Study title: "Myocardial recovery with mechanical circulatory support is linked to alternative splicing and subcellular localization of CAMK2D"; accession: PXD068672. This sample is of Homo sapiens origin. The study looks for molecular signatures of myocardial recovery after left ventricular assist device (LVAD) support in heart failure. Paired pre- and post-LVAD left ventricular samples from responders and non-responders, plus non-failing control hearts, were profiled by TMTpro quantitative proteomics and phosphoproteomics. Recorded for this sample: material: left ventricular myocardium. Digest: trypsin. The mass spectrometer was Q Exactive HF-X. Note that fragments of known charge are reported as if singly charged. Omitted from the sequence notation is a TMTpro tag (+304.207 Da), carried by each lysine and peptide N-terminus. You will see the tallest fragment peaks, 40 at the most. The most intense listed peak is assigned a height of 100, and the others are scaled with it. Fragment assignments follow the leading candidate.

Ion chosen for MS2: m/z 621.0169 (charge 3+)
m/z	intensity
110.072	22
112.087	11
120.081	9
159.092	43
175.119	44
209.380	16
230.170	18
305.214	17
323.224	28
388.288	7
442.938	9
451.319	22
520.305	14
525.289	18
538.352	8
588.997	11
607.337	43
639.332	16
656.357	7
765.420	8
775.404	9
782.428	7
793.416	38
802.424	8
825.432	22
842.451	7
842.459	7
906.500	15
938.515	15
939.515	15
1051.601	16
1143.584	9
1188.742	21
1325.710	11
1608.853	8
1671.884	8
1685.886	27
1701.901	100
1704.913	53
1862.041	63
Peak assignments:
m/z 175.119: y1
m/z 656.357: y5
m/z 842.459: y7
m/z 520.305: b2
m/z 607.337: b3
m/z 793.416: b4
m/z 906.500: b5
m/z 525.289: y4-NH3
m/z 639.332: y5-NH3
m/z 825.432: y7-NH3
m/z 938.515: y8-NH3
m/z 1051.601: y9-NH3
m/z 775.404: b4-H2O
m/z 765.420: a4
m/z 112.087: R-NH3 immonium
m/z 159.092: W immonium
m/z 305.214: whole tag
m/z 939.515: y8-NH3 isotope
Sequence: SQSWILSVNPNRR - 99%
Mods: only the fixed ones; Formula: C75[13C]7H134N24[15N]2O23; Calculated monoisotopic mass: 1860.0291 Da; Precursor error: -0.1 ppm; Backbone bonds with an ion: 7 of 12; Protein match: Testis-expressed protein 10 (TEX10, Q9NXF1); Position in protein: 205-217; Stretches of unproven order: S1-Q2, S7-V8, N9-R12